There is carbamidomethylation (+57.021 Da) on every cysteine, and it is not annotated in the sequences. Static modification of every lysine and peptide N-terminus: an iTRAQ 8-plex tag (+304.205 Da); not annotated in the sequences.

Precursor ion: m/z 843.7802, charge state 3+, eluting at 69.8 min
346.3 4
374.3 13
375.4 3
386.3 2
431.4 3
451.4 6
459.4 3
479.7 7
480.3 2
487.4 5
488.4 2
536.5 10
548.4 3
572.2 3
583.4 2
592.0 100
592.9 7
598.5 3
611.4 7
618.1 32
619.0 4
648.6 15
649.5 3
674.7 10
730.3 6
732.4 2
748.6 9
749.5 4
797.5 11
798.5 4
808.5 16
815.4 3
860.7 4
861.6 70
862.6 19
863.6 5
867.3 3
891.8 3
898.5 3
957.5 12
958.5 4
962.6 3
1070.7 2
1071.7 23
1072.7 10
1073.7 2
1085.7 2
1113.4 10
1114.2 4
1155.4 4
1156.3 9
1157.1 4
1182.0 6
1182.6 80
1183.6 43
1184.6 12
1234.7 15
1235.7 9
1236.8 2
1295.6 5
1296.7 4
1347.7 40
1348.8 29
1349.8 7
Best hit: AGDTVIPLYIPQCGECK
Estimated probability: 0.99
Also possible: none
Calculated monoisotopic mass: 2528.3228 Da
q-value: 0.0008
Observed mass: 2528.319 Da
Ions assigned:
  451.4 y1
  536.5 b8++
  548.4 b3
  592.0 y7++
  611.4 y2
  618.1 b9++
  648.6 y8++
  674.7 b10++
  748.6 b5
  749.5 b5 M+1
  797.5 y4
  798.5 y4 M+1
  861.6 b6
  862.6 b6 M+1
  891.8 y12++
  957.5 y5
  1071.7 b8
  1072.7 b8 M+1
  1085.7 y6
  1182.6 y7
  1183.6 y7 M+1
  1234.7 b9
  1235.7 b9 M+1
  1295.6 y8
  1296.7 y8 M+1
  1347.7 b10
  1348.8 b10 M+1

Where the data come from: The sample originates from Rattus rattus. Experimental condition: material: INS-1E insulinoma cells; strain: INS-1E. The proteins were cleaved with trypsin. Setup: LTQ Orbitrap Velos, CID. MS2 resolution: low (0.5 m/z tolerance).